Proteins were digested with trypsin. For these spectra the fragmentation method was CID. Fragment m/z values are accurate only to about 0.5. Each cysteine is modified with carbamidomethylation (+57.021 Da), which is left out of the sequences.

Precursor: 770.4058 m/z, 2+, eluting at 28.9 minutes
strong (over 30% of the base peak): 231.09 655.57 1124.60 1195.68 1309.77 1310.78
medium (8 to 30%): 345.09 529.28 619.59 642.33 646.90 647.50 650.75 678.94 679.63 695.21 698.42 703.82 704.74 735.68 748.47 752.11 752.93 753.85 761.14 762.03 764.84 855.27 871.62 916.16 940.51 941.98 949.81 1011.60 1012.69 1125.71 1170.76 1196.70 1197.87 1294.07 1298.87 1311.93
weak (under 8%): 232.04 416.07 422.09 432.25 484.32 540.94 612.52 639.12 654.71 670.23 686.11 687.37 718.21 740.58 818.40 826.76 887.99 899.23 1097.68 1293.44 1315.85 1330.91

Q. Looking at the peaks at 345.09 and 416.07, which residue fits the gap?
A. The match is alanine (A): gap 70.98, residue mass 71.04.

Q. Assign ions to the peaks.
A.
231.09  y2+ +PD
345.09  y3+ +N
416.07  y4+ +A
529.28  y5+ +L
687.37  y7+ +SA
740.58  b8+
940.51  b10+ +LS
1011.60  b11+ +A
1124.60  b12+ +L
1195.68  b13+ +A
1309.77  b14+ +N
655.57  b14++
1012.69  b11+ 13C
1125.71  b12+ 13C
1196.70  b13+ 13C
1310.78  b14+ 13C

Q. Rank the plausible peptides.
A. ALGKPTGDLSALANPD, 0.99

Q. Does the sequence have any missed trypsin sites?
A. No, none.

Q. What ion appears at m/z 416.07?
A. m/z 416.07, ion y4+, the last 4 residues (ANPD), charge 1+.